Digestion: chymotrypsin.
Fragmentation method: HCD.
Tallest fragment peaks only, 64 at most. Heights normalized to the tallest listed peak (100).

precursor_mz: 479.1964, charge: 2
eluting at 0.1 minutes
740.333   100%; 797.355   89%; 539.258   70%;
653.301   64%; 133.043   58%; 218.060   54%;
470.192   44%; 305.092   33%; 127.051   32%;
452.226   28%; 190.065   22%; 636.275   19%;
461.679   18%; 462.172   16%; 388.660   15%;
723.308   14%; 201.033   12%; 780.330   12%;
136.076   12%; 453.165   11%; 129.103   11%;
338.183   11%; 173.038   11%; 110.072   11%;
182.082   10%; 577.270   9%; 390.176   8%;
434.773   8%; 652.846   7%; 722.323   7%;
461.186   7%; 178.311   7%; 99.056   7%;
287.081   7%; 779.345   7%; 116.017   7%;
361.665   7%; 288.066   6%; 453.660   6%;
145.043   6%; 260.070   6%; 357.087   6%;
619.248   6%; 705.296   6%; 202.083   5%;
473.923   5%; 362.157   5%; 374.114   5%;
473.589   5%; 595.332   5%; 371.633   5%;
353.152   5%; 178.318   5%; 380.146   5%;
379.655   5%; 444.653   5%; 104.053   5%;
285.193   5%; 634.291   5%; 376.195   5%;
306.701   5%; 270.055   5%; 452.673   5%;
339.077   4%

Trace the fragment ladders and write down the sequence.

Since the precursor at m/z 479.1964 has charge 2+, its neutral mass is 956.378 Da.

y ladder from the C-terminus, baseline water + proton = 19.018:
y1 182.082: +163.064 = Y
y2 338.183: +156.101 = R
y3 452.226: +114.043 = N
y4 539.258: +87.032 = S
y5 653.301: +114.043 = N
y6 740.333: +87.032 = S
y7 797.355: +57.022 = G
End of the y ladder to MH+: 160.03 = C(+57.02)

b-ion series, N-terminus onward, starting at 1.007 (a proton):
b2 218.060: +217.053 = a gap that fits C(+57.02) + G (order open)
b3 305.092: +87.032 = S

Match: C[Carbamidomethyl]GSNSNRY, calculated mass 956.377 Da.

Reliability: firm
What each peak is: 182.08 = y1 +Y; 338.18 = y2 +R; 452.23 = y3 +N; 539.26 = y4 +S; 653.30 = y5 +N; 740.33 = y6 +S; 797.36 = y7 +G; 218.06 = b2 +C[Carbamidomethyl]G; 305.09 = b3 +S; 388.66 = b7^2+; 636.28 = y5-NH3; 722.32 = y6-H2O; 723.31 = y6-NH3; 361.67 = y6-H2O^2+; 362.16 = y6-NH3^2+; 779.35 = y7-H2O; 780.33 = y7-NH3; 390.18 = y7-H2O^2+; 287.08 = b3-H2O; 379.66 = b7-H2O^2+; 380.15 = b7-NH3^2+; 133.04 = a1; 190.07 = a2; 470.19 = p-H2O^2+; 202.08 = internal SN; 136.08 = Y immonium